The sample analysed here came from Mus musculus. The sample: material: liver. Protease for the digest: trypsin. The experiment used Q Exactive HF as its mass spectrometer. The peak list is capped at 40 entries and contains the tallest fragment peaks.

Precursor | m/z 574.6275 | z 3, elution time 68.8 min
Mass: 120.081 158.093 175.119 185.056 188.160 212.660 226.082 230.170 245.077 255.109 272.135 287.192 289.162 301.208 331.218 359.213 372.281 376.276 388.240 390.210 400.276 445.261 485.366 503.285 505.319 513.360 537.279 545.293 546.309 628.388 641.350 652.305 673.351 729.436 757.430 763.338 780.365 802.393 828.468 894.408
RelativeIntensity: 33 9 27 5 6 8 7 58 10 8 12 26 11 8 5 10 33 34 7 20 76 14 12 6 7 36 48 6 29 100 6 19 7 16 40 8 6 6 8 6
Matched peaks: 175.119 is y1; 289.162 is y2; 390.210 is y3; 537.279 is y4; 652.305 is y5; 780.365 is y6; 894.408 is y7; 287.192 is b1; 400.276 is b2; 513.360 is b3; 628.388 is b4; 757.430 is b5; 828.468 is b6; 158.093 is y1-NH3; 272.135 is y2-NH3; 763.338 is y6-NH3; 372.281 is a2; 485.366 is a3; 729.436 is a5; 245.077 is internal DE; 120.081 is imm F; 230.170 is intact tag
Candidates, best first:
  [+229.1629]-GLIDEANQDFTNR: 0.99
PTMs: a TMT 6/10/11-plex tag on the N-terminus
Monoisotopic mass: 1720.8583 Da
Mass error: +1.4 ppm
Bonds covered: 12 of 12
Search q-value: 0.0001
From protein: Fibrinogen alpha chain (Fga, E9PV24)
Location: 73-85